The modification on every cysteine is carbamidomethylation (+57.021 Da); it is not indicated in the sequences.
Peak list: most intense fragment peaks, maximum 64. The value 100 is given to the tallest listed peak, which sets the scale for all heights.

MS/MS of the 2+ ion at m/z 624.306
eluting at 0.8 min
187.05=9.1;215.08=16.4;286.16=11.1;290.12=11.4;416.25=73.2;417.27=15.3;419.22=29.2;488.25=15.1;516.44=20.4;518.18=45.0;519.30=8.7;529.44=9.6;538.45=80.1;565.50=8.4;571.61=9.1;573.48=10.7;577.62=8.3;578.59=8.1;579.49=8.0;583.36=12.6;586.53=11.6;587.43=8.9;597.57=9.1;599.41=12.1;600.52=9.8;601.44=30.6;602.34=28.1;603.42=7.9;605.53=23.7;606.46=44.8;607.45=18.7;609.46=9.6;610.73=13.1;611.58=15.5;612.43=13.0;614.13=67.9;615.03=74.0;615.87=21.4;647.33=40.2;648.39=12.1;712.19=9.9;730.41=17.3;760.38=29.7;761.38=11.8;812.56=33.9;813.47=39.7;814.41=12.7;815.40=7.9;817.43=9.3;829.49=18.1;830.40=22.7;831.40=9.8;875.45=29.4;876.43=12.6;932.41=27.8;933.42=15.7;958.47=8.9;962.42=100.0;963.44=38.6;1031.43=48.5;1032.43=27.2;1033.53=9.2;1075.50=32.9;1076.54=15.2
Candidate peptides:
1. TAISDLEVEN(deam)R [almost certain, 99%]
Modified residues: deamidation on N10 | Calculated monoisotopic mass: 1246.6041 Da | Backbone bonds with an ion: 8 of 10 | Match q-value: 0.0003 | Order taken from the database: T1-A2, N10-R11
Fragment ions: 286.16 = b3, 290.12 = y2, 419.22 = y3, 488.25 = b5, 518.18 = y4, 519.30 = y4 isotope, 538.45 = y9++, 583.36 = b6-H2O, 601.44 = b6, 615.03 = precursor-H2O++, 647.33 = y5, 648.39 = y5 isotope, 730.41 = b7, 760.38 = y6, 761.38 = y6 isotope, 829.49 = b8, 875.45 = y7, 876.43 = y7 isotope, 958.47 = b9, 962.42 = y8, 963.44 = y8 isotope, 1075.50 = y9, 1076.54 = y9 isotope

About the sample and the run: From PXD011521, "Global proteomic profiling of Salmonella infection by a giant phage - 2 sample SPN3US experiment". The sample was digested using trypsin. The experiment used LTQ Orbitrap Velos as its mass spectrometer. Expect fragment mass errors of up to 0.5 m/z.